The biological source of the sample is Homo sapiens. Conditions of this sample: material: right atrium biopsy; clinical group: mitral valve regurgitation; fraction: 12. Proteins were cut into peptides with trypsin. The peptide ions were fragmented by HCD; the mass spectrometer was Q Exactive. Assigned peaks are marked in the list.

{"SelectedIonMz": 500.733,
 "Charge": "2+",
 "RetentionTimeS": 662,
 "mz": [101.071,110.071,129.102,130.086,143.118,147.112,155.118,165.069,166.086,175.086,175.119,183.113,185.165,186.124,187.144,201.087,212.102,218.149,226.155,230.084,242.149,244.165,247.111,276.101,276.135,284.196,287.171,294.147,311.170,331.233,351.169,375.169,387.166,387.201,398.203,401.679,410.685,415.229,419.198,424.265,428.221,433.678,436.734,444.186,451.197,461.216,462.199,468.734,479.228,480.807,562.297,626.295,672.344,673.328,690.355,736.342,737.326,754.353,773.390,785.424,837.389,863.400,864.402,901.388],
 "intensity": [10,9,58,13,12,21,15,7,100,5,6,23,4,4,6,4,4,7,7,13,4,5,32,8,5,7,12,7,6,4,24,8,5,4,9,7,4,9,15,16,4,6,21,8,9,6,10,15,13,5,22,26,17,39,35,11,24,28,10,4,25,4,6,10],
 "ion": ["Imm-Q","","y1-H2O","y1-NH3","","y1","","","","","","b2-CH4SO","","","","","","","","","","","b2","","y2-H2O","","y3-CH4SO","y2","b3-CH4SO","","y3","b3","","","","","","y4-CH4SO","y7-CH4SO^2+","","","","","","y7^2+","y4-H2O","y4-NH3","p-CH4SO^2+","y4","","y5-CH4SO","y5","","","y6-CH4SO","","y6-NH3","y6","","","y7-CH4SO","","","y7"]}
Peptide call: VM(+15.99)QFQGM(+15.99)K [secure]
PTMs: oxidation on M2 and oxidation on M7
Calculated mass: 999.4518 Da
Matched intensity: 53%